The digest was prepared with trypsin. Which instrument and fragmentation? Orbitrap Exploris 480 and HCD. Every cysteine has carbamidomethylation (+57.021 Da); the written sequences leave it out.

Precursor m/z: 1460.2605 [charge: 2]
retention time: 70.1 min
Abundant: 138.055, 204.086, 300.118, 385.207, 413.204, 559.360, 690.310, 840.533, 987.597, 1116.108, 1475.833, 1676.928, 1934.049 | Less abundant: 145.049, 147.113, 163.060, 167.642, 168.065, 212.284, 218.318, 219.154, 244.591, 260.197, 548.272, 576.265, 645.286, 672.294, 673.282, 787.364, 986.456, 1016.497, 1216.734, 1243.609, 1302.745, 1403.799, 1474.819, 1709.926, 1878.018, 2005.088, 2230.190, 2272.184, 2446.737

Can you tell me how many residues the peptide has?
Residue count: 27.

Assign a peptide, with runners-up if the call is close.
SPDIYNPQAGSITTATSLDFPALWLLK
Reliability: high

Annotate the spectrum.
147.113 y1+; 260.197 y2+; 300.118 b3+; 385.207 a4+; 413.204 b4+; 548.272 a5+; 559.360 y4+; 576.265 b5+; 672.294 b6-H2O+; 673.282 b6-NH3+; 690.310 b6+; 787.364 b7+; 840.533 y7+; 986.456 b9+; 987.597 y8+; 1243.609 b12+; 1302.745 y11+; 1403.799 y12+; 1474.819 y13+; 1676.928 y15+; 1934.049 y18+; 2005.088 y19+; 2230.190 y21+

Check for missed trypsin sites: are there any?
It has none.